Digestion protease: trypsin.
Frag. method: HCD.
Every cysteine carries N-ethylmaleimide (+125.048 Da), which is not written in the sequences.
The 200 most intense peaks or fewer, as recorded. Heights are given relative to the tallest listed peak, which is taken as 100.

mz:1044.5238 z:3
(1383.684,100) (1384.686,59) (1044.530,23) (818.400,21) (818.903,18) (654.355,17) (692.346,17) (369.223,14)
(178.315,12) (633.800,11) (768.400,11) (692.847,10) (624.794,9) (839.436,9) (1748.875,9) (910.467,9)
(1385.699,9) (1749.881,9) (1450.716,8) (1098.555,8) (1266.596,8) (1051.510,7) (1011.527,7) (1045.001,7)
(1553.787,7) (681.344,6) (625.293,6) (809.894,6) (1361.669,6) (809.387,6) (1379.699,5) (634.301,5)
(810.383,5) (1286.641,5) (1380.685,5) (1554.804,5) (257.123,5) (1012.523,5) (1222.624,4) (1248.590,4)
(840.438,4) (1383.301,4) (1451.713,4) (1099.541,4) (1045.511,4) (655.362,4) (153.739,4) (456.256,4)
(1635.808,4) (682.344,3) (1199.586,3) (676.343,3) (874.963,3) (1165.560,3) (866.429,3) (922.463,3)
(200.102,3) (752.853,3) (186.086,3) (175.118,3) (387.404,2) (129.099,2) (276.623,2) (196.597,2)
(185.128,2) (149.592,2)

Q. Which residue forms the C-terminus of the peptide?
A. R, arginine.

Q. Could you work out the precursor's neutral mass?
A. The m/z less the proton mass (1.00728), all multiplied by 3, is 3130.550 Da.

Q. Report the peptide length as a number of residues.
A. The peptide has 30 residues.

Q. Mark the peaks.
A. y1 at 175.118, y3 at 369.223, y4 at 456.256, y6 at 654.355, y7 at 768.400, y8 at 839.436, y9 at 910.467, y10 at 1011.527, y11 at 1098.555, y12 at 1199.586, y13 at 1286.641, y14 at 1383.684, y14++ at 692.346, y16 at 1553.787, b7 at 809.387, b8 at 922.463, b9 at 1051.510, b10 at 1165.560, b11 at 1266.596, b11++ at 633.800, b13 at 1450.716, b15 at 1635.808, b15++ at 818.400, b16 at 1748.875, b6-H2O at 676.343, b11-H2O at 1248.590, b11-H2O++ at 624.794, b12-H2O at 1361.669, b12-H2O++ at 681.344, b16-NH3++ at 866.429, precursor+++ at 1044.530, int. LA at 185.128, int. QG at 186.086, int. AQ at 200.102, int. AQG at 257.123, b11-H2O++ 13C at 625.293, b11++ 13C at 634.301, y6 13C at 655.362, y14++ 13C at 692.847, b7 13C at 810.383, b15++ 13C at 818.903, y8 13C at 840.438, y10 13C at 1012.523, y14 13C at 1384.686, y14 13C2 at 1385.699, b13 13C at 1451.713, b16 13C at 1749.881

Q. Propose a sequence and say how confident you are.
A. LNESLHDLENTLAQGLPSTSTAANPTSPPR (0.99)